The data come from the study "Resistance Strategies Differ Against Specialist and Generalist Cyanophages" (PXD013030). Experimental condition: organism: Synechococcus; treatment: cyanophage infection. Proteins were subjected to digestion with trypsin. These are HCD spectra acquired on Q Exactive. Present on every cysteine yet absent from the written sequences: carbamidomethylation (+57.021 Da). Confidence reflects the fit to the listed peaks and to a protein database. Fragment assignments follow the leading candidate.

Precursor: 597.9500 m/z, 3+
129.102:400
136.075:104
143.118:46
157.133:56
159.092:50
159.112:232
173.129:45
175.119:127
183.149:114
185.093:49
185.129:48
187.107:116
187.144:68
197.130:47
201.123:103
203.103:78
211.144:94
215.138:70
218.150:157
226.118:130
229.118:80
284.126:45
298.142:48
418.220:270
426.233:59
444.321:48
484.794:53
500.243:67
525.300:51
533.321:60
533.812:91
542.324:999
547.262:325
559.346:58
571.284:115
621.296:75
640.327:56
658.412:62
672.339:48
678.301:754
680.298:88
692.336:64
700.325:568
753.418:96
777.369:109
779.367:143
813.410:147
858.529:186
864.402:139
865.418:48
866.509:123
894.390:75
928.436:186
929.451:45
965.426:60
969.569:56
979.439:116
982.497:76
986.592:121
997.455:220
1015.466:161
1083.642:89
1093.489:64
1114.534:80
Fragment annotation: y1 +R at 175.119 | y3 +GW at 418.220 | y4 +E at 547.262 | y5 +M at 678.301 | y6 +V at 777.369 | y7 +S at 864.402 | b4 at 500.243 | b5 +A at 571.284 | b6 +E at 700.325 | b7 +L at 813.410 | b8 +D at 928.436 | b9 +S at 1015.466 | b10 +V at 1114.534 | b9-H2O at 997.455 | internal SV-CO at 159.112 | internal SV at 187.107 | internal ID-CO at 201.123 | internal ID at 229.118 | imm(W) at 159.092
Proposed sequence: DRIDAELDSVMEGWR, secure, 99%
Share of listed intensity explained: 45% | Cleavages seen: 10 of 14 | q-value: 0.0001